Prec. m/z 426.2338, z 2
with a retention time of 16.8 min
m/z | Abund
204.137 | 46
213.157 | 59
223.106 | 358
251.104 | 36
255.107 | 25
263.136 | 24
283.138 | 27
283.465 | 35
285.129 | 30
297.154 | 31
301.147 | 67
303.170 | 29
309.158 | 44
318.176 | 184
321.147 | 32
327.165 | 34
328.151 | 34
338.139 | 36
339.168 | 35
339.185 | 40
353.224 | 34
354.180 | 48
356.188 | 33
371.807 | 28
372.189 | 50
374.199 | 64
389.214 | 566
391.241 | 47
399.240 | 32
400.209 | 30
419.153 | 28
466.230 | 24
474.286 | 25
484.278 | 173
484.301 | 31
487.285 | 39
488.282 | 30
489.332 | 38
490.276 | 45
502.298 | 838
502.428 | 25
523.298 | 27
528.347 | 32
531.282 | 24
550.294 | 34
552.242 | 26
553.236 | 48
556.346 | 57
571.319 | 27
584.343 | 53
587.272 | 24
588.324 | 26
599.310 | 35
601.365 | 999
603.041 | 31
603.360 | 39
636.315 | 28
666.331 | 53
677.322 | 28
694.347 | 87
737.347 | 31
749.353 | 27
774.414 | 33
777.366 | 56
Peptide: SYVLANGK
Confidence: high, 99%
Alternative assignments: nothing close
Modified residues: none | Formula: C38H62N10O12 | Explained intensity: 62% | Cleavages seen: 5 of 7 | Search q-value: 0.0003 | Species: Caulobacter vibrioides | Observed mass: 850.453 Da | Stretches of unproven order: S1-Y2, G7-K8
Annotation: 601.365: y6; 502.298: y5; 389.214: y4; 223.106: a2; 318.176: y3; 301.147: y3-NH3; 374.199: y7-NH3++; 584.343: y6-NH3; 372.189: y4-NH3; 204.137: y2; 251.104: b2; 263.136: YV internal

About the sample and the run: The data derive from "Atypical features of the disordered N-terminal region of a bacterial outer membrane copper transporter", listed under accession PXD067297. The sample was prepared from Caulobacter vibrioides NA1000. Sample details: strain: NA1000; medium: PYE. Digestion protease: trypsin. What were the spectra measured on? timsTOF Pro.